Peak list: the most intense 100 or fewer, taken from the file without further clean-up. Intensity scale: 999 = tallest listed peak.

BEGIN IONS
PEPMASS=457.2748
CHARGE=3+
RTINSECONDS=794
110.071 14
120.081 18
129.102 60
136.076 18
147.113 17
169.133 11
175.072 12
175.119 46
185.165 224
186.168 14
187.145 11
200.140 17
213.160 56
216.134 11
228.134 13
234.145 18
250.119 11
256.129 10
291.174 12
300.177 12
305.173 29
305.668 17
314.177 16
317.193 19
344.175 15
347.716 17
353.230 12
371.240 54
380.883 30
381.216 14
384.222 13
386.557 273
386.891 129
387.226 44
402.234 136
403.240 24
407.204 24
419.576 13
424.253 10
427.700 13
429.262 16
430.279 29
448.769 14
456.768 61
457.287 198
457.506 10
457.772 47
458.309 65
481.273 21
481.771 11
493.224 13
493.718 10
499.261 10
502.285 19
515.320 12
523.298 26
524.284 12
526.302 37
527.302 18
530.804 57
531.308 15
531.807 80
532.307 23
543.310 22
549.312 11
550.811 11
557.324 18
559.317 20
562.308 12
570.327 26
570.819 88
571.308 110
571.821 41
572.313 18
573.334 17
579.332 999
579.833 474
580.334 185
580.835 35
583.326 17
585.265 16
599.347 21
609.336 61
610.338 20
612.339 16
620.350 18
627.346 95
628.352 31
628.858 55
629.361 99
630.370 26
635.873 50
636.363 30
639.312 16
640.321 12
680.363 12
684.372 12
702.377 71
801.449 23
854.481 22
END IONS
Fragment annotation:
  175.119 y1
  185.165 a2
  186.168 a2 isotope
  213.160 b2
  353.230 internal PVR
  386.557 y10+++
  386.891 y10+++ isotope
  387.226 y10+++ 2nd isotope
  407.204 y3
  424.253 y11+++
  481.273 y8++
  481.771 y8++ isotope
  530.804 y9++
  531.308 y9++ isotope
  570.327 y10-H2O++
  570.819 y10-NH3++
  579.332 y10++
  579.833 y10++ isotope
  580.334 y10++ 2nd isotope
  580.835 y10++ 3rd isotope
  635.873 y11++
Peptide call: VLPVRVNGKMTR
Confidence: 99%
Formula: C59H108N20O15S | Theoretical neutral mass: 1368.8024 Da | Matched intensity: 55% | Backbone bonds with an ion: 6 of 11 | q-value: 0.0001

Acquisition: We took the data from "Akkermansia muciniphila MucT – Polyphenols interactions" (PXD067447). Taxon: Akkermansia muciniphila ATCC BAA-835. Sample details: strain: MucT (ATCC BAA-835); material: cells; medium: basal medium; treatment: vehicle control; time: 12 h. Protein cleavage by trypsin. Instrument: Orbitrap Exploris 480; fragmentation: HCD.